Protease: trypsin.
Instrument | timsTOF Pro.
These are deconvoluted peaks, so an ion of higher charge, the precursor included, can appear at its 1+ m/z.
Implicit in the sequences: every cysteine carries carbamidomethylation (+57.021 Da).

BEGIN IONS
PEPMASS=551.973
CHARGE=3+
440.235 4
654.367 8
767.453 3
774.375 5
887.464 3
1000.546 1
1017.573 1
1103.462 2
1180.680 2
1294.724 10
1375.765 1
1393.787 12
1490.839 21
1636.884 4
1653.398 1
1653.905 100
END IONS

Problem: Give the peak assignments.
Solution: 1653.905: prec | 1490.839: y13 | 1393.787: y12 | 1294.724: y11 | 654.367: y5 | 774.375: b7 | 440.235: y4 | 767.453: y6 | 887.464: b8 | 1180.680: y10 | 1375.765: y12-H2O | 1000.546: b9

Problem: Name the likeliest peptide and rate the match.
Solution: YPVNSVNILK(hib)AHGR [0.90]

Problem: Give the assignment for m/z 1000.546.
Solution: The m/z 1000.546 peak is b9, meaning the first 9 residues (YPVNSVNIL), charge 1+.

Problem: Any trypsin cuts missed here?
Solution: No, none.

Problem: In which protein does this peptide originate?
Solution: T-complex protein 1 subunit alpha (Tcp1, P11983), residues 190 to 203.